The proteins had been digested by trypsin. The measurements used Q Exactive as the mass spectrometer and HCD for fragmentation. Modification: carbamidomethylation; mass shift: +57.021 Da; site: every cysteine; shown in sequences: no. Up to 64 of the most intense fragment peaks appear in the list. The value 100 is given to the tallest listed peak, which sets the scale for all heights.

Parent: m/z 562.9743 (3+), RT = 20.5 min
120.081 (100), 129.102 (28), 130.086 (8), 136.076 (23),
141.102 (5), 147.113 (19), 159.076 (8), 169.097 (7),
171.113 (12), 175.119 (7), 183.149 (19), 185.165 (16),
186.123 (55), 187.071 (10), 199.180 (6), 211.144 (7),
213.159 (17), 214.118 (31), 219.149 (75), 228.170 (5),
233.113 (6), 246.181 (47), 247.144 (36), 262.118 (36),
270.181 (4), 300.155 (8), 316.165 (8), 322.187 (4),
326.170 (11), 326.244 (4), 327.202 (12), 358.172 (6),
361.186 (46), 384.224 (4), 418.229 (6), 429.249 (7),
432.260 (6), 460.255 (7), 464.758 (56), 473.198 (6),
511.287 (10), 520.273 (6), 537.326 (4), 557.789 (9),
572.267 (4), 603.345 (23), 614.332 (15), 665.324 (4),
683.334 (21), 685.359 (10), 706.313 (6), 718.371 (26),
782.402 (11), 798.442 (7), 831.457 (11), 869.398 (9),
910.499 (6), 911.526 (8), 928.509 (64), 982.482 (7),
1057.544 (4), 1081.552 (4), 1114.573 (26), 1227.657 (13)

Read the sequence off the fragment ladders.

Precursor m/z = 562.9743, charge = 3+, neutral mass = 1685.901 Da.

y series, read from the C-terminus, beginning at water plus a proton (19.018):
y1 147.113: +128.095 = K
y2 246.181: +99.068 = V
y4 418.229: +172.048 = a gap, perhaps D + G
y6 603.345: +185.116 = a gap, perhaps G + K
y7 718.371: +115.026 = D
y8 831.457: +113.086 = L/I
y9 928.509: +97.052 = P
y10 1057.544: +129.035 = E
y11 1114.573: +57.029 = G
y12 1227.657: +113.084 = L/I
Taking the last y ion from MH+ leaves 459.25 = an open gap

b ions in order from the N-terminus, measured from a proton (1.007):
b2 247.144: +246.137 = a gap, perhaps F + V
b3 361.186: +114.042 = N
b4 460.255: +99.069 = V

That gives [246.137 Da]NVLGEPLD[185.116 Da][172.048 Da]VK; these steps do not settle the rest. L = Leu or Ile.

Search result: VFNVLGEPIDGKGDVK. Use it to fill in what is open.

VF weighs 246.137, for the gap of 246.137.
GK weighs 185.116, for the gap of 185.116.
GD weighs 172.048, for the gap of 172.048.
The peptide's calculated mass is 1685.899 Da.

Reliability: almost certain
Peak labels: 120.081: immonium F, 129.102: y1-H2O, 130.086: y1-NH3, 147.113: y1, 159.076: int GE-CO, 171.113: int LG, 183.149: int PI-CO, 185.165: int VL-CO, 186.123: int GK, 187.071: int GE, 211.144: int PI, 213.159: int VL, 214.118: int NV, 219.149: a2, 228.170: y2-H2O, 246.181: y2, 247.144: b2, 262.118: int FN, 270.181: int VLG, 300.155: int LGE, 326.170: int PID, 327.202: int NVL, 358.172: int DGKG, 361.186: b3, 384.224: int NVLG, 418.229: y4, 432.260: a4, 460.255: b4, 464.758: y9^2, 511.287: int PIDGK, 520.273: y10-H2O^2, 557.789: y11^2, 603.345: y6, 614.332: y12^2, 718.371: y7, 831.457: y8, 910.499: y9-H2O, 928.509: y9, 1057.544: y10, 1114.573: y11, 1227.657: y12